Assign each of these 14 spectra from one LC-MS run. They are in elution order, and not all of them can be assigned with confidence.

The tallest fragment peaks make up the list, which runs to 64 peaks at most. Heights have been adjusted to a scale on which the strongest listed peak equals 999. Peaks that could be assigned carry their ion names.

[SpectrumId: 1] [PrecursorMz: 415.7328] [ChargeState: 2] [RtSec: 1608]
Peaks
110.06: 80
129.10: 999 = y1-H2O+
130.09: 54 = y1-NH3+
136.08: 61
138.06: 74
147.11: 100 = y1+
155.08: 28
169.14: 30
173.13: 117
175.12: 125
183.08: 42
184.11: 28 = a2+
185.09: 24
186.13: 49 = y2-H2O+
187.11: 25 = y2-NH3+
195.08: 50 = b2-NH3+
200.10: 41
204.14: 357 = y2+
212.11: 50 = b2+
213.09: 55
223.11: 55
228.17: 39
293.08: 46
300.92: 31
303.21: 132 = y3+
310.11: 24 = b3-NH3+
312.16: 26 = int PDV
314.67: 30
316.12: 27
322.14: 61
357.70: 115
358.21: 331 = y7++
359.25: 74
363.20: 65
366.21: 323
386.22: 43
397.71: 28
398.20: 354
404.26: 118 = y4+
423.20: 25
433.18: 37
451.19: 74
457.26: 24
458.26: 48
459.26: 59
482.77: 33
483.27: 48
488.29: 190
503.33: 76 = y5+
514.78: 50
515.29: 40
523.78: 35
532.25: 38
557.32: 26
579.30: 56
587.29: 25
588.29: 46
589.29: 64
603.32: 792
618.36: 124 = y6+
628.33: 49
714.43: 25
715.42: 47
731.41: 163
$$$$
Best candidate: NPDVTVGK isolated at M+1, near certain, 99%
Matched intensity: 39% | Cleavages seen: 7 of 7

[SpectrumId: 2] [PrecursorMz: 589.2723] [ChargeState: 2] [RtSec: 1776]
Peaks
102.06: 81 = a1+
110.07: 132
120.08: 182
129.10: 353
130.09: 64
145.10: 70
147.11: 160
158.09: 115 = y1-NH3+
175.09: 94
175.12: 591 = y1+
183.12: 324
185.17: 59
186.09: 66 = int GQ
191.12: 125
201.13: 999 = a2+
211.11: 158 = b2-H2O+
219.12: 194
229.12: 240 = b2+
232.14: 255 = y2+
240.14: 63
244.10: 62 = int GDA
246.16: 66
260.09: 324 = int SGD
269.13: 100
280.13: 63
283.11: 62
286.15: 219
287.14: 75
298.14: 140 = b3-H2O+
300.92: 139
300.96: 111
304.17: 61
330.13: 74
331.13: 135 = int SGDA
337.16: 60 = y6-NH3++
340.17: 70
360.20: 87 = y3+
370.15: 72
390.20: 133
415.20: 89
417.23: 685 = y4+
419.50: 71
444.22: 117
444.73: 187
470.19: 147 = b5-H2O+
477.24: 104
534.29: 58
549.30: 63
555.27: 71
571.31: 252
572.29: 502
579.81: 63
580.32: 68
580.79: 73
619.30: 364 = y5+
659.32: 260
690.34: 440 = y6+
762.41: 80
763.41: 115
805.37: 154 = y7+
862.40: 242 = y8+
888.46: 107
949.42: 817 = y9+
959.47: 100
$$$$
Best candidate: EVSGDAW(+15.99)GQGR, very likely, 90%
Precursor error: +11.9 ppm | Matched intensity: 53% | Cleavages seen: 9 of 10

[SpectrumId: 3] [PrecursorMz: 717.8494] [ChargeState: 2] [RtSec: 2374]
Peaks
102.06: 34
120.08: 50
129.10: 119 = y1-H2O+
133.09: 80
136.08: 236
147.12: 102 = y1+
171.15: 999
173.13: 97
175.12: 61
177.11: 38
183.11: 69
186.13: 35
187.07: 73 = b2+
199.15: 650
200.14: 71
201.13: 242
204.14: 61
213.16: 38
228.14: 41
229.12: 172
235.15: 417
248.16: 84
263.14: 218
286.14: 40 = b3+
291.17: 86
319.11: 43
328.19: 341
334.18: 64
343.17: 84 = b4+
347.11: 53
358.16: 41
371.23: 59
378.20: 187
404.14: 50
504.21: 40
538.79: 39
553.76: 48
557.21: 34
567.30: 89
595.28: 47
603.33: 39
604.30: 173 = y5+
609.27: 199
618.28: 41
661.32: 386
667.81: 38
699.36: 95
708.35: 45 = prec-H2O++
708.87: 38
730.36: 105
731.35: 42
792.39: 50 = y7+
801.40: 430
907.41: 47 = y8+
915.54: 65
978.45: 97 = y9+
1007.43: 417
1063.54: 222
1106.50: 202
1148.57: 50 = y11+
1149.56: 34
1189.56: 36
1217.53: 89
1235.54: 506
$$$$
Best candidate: DAVGIADSTDNIDK isolated at M+1, very likely, 85%; else something else, long shot, 15%
Matched intensity: 10% | Cleavages seen: 8 of 13

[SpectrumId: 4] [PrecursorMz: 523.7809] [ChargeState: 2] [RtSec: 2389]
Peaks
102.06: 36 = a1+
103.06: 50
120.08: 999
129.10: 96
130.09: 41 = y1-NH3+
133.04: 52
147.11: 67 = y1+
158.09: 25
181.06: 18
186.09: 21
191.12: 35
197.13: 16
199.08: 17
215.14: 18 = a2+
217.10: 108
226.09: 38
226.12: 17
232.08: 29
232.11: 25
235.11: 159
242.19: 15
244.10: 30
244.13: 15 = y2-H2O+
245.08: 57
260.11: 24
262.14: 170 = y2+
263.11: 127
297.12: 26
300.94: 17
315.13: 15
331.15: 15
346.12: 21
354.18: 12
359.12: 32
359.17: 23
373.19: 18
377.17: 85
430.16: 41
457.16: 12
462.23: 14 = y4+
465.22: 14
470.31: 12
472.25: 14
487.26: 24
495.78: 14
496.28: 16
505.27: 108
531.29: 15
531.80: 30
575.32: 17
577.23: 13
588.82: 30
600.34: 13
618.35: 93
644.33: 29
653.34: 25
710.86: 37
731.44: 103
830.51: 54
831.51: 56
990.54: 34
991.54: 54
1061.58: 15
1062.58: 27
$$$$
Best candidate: ELEVIEADK isolated at M+1, long shot, 25%; else something else, likely, 75%

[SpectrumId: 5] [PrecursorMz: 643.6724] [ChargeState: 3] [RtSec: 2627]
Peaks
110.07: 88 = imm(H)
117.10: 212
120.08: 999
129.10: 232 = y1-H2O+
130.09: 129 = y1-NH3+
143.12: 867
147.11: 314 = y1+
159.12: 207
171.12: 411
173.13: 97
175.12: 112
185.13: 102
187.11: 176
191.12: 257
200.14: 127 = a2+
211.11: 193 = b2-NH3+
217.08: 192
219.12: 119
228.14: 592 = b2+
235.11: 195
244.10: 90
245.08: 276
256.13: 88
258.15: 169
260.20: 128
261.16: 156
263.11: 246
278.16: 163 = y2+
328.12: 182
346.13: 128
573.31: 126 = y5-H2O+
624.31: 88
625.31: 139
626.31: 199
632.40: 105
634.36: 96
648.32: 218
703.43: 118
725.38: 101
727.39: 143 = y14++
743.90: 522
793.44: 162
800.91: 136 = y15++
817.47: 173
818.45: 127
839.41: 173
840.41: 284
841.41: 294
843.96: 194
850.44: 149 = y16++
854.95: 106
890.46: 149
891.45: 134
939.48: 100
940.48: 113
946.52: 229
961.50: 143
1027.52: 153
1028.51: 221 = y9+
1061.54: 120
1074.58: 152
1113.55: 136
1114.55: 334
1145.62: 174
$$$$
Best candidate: VQVM(+15.99)GGVVLHEGNIAEMK isolated at M+2, very likely, 90%
Matched intensity: 20% | Cleavages seen: 6 of 17

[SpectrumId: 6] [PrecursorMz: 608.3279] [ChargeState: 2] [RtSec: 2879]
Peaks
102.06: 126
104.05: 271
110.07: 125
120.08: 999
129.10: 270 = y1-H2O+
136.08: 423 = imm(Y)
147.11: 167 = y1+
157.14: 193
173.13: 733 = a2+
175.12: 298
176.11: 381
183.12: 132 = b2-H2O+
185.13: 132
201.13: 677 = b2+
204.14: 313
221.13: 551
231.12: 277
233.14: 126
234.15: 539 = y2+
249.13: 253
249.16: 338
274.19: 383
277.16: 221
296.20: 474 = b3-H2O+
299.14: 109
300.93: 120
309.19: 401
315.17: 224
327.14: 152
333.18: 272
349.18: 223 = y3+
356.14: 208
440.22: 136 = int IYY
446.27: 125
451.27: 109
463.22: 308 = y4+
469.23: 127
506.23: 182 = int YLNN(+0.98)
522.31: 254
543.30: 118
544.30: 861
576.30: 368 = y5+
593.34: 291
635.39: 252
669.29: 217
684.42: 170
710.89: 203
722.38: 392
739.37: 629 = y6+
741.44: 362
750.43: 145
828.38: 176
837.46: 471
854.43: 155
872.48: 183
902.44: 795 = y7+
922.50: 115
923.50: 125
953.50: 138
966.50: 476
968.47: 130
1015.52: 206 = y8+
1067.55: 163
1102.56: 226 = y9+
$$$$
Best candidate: LSIYYLNN(+0.98)SK, near certain, 98%
Precursor error: +18.9 ppm | Matched intensity: 35% | Cleavages seen: 9 of 9

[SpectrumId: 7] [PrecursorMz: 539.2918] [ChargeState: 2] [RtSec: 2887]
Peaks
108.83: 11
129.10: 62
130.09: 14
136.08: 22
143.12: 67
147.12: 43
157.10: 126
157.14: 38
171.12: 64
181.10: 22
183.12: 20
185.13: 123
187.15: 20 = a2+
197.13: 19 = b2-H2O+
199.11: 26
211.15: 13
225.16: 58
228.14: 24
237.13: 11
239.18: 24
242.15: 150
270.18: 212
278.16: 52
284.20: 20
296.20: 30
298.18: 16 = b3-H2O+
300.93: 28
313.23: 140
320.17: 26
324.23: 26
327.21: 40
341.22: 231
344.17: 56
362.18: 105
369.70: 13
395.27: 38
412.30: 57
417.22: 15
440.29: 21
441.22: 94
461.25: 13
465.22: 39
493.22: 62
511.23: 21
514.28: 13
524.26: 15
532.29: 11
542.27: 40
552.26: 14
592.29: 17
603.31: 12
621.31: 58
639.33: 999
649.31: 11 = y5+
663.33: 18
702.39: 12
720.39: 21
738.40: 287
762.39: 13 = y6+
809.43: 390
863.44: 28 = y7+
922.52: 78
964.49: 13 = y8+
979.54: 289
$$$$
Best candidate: ITTLEN(+0.98)MVR, toss-up, 50%; else something else, toss-up, 50%

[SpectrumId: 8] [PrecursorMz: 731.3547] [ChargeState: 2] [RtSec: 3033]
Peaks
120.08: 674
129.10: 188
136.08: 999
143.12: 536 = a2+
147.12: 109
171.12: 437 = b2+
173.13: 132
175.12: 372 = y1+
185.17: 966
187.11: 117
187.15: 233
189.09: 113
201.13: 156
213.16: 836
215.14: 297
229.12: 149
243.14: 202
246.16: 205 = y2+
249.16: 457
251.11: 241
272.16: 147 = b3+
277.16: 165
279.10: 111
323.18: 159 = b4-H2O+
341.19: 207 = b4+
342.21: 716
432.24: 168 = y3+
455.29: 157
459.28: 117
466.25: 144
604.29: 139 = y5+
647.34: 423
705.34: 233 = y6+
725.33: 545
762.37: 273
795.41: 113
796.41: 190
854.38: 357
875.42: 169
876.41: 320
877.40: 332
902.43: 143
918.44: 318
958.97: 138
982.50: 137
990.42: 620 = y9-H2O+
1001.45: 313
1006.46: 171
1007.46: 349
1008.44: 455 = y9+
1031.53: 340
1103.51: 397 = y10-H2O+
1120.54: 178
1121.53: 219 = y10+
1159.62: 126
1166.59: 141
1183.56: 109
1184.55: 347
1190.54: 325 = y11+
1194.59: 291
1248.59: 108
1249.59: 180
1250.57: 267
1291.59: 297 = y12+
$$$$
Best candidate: AVTS(-18.01)IDGMTGDWAR, toss-up, 55%; else AVTSID(-18.01)GMTGDWAR, long shot, 35%; else something else, long shot, 10%

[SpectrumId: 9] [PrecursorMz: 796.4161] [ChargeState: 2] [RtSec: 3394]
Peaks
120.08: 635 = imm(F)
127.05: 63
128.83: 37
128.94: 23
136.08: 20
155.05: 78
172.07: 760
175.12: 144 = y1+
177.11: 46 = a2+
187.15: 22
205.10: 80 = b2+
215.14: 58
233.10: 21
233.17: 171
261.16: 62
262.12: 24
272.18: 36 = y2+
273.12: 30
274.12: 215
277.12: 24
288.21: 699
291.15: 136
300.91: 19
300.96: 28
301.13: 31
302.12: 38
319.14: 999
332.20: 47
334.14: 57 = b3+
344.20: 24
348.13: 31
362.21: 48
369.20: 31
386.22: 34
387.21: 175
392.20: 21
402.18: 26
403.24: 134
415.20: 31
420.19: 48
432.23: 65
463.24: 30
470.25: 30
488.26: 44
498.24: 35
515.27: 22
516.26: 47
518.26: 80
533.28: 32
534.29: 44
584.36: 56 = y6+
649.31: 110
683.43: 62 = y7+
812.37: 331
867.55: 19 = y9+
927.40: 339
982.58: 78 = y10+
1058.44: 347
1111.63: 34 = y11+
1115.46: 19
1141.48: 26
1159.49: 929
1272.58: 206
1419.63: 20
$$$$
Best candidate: GFEFEN(+0.98)AIVGGVVPR, toss-up, 60%; else something else, toss-up, 40%

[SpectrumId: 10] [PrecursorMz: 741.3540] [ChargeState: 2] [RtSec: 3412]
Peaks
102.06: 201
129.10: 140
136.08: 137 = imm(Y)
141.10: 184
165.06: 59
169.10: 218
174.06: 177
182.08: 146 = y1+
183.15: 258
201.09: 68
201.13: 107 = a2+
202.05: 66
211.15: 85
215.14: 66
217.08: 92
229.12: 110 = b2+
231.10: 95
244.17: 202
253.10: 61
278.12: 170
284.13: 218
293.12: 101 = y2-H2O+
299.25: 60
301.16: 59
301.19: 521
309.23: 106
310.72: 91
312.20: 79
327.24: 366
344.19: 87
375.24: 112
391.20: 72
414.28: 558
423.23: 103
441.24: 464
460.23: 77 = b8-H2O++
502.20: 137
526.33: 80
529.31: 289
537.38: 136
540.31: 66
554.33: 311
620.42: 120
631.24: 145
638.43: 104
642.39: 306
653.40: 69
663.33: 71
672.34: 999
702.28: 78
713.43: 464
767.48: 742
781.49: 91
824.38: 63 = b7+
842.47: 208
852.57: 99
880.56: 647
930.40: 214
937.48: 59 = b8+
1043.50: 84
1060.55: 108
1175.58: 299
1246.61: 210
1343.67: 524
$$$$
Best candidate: IDEEISHIFSEY, toss-up, 45%; else something else, toss-up, 55%

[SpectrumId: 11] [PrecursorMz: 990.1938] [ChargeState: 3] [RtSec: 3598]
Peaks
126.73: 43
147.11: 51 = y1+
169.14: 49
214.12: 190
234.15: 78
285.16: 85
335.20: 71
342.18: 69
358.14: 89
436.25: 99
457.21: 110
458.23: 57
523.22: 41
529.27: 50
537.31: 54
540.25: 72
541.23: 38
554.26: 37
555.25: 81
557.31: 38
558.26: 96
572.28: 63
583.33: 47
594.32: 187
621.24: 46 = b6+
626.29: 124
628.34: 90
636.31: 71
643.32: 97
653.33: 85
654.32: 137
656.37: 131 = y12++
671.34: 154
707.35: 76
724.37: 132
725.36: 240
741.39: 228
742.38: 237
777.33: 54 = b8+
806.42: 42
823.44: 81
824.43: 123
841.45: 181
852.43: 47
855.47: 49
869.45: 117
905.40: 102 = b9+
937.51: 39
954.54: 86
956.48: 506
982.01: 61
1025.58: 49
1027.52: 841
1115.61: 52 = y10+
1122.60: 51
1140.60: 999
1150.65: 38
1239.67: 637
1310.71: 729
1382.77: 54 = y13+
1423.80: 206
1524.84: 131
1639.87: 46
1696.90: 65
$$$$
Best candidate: MM(+15.99)GEGVGVQPTNGIVVAPVDGEIIQIAEK isolated at M+1, toss-up, 40%; else M(+15.99)MGEGVGVQPTNGIVVAPVDGEIIQIAEK isolated at M+1, long shot, 10%; else something else, toss-up, 50%

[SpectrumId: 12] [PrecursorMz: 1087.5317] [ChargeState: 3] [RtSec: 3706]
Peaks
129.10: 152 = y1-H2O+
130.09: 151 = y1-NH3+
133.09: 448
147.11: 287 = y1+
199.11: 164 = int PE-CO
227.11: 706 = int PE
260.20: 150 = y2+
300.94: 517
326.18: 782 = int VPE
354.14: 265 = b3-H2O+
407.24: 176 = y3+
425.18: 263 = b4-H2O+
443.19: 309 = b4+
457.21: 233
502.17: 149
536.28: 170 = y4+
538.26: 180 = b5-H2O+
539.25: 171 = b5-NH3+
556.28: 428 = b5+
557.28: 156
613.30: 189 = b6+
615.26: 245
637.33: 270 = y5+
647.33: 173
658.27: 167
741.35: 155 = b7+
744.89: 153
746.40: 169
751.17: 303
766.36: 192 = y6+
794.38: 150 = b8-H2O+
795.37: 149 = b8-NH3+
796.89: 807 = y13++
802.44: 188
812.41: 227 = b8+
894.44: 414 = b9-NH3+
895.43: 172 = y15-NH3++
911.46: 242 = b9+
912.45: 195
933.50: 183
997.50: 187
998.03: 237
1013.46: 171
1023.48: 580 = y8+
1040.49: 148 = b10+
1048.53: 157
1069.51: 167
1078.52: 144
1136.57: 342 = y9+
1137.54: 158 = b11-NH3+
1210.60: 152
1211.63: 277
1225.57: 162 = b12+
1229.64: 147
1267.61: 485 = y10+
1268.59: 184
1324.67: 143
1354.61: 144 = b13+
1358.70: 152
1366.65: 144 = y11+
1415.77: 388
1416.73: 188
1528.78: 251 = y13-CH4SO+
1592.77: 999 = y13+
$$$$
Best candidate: ENQALGQAVENAEVDVPEVMIEQETEM(+15.99)LK isolated at M+1, likely, 80%; else ENQALGQAVEN(+0.98)AEVDVPEVMIEQETEM(+15.99)LK, long shot, 15%

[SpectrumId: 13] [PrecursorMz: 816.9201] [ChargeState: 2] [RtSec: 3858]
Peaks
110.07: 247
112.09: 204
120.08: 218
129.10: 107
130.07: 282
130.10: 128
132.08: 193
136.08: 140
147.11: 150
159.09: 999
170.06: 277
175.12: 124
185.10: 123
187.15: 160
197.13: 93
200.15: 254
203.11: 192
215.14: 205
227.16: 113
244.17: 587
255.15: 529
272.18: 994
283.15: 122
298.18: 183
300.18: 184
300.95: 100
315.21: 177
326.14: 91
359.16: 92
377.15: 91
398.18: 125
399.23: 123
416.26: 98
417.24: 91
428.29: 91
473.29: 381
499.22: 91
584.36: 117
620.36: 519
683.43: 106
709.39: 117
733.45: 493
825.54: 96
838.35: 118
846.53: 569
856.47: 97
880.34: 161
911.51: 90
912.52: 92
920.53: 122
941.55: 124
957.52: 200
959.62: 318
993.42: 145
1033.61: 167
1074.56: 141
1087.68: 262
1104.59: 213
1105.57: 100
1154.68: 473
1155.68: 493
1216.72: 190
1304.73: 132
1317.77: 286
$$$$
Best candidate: no confident match

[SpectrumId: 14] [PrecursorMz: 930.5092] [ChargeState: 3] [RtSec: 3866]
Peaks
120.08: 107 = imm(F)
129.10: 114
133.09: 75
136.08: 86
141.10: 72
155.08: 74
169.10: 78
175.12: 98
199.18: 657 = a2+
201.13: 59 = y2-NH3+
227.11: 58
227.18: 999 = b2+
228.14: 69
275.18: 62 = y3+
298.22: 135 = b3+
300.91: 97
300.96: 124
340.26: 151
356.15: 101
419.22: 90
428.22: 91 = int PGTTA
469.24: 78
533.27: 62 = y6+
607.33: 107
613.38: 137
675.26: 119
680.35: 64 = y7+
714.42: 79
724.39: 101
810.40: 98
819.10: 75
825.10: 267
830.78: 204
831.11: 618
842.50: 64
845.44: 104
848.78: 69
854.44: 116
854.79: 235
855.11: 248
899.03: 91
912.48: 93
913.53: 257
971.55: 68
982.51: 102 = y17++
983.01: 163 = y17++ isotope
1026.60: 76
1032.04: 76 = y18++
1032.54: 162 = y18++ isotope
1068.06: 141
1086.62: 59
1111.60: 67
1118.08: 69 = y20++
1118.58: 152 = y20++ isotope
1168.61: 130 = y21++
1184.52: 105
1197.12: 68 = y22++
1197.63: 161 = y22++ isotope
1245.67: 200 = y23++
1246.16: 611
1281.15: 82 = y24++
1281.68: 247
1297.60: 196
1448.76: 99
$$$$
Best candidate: LLAPGTTAVTELVEQRIEWFGSNGKA isolated at M+2, toss-up, 60%; else LLAPGTTAVTELVEQ(+0.98)RIEWFGSNGKA isolated at M+1, long shot, 30%

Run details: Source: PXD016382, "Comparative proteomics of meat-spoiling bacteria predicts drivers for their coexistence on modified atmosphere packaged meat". Experimental condition: material: bacterial cells; medium: meat simulation medium; time: exponential growth phase. The peptides result from digestion with trypsin. Fragment spectra were generated by HCD and measured on Q Exactive HF-X.